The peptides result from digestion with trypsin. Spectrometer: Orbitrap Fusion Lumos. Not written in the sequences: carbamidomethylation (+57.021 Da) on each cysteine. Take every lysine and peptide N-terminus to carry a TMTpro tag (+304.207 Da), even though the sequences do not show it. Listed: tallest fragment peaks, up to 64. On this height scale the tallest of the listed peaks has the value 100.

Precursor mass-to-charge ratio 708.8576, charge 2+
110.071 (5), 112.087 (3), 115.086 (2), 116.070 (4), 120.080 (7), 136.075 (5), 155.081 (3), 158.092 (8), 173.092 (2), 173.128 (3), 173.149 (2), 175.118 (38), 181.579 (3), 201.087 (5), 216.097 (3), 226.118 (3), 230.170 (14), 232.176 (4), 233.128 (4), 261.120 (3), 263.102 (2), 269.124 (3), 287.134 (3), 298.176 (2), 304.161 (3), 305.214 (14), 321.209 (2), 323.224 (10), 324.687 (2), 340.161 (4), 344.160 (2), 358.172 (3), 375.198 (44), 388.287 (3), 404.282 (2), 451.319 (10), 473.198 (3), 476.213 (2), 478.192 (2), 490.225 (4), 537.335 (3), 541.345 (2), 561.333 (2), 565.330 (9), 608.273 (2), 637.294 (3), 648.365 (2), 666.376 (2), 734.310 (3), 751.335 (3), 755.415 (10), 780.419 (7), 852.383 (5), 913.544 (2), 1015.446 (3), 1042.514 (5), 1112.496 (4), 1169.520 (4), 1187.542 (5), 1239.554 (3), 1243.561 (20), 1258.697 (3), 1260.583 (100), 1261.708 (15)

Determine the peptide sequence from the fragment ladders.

Precursor record: m/z 708.8576 | charge 2+ | neutral mass 1415.701 Da.

Reading the y ions from the C-terminus, with water plus a proton (19.018) as the start:
y1 175.118: +156.100 = R
y2 304.161: +129.043 = E
y3 375.198: +71.037 = A
y4 490.225: +115.027 = D
y5 637.294: +147.069 = F
y6 751.335: +114.041 = N
y7 852.383: +101.048 = T
y8 1015.446: +163.063 = Y
Delta mass, final y ion to intact peptide (MH+): 401.26 = P with the terminal +304.21

Starting from a proton (1.007), the b series reads from the N-terminus:
b2 565.330: +564.323 = a gap that fits L/I + M(+15.99), or P + Y, after taking off the terminal +304.21 (order open)
b3 666.376: +101.046 = T
b4 780.419: +114.043 = N
b6 1042.514: +262.095 = a gap that fits D + F, or M + M (order open)
Taking water and the last b ion from MH+ leaves 356.18 = a gap, not read here

It matches PYTNFDAER, which is 1415.701 Da by calculation.

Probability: 0.99
Marked peaks: 175.12 -> y(1) | 304.16 -> y(2) | 375.20 -> y(3) | 490.23 -> y(4) | 637.29 -> y(5) | 751.34 -> y(6) | 852.38 -> y(7) | 1015.45 -> y(8) | 565.33 -> b(2) | 666.38 -> b(3) | 780.42 -> b(4) | 1042.51 -> b(6) | 158.09 -> y(1)-NH3 | 287.13 -> y(2)-NH3 | 358.17 -> y(3)-NH3 | 473.20 -> y(4)-NH3 | 734.31 -> y(6)-NH3 | 648.37 -> b(3)-H2O | 537.34 -> a(2) | 478.19 -> int(TNFD) | 112.09 -> immonium R-NH3 | 120.08 -> immonium F | 136.08 -> immonium Y | 305.21 -> cleaved tag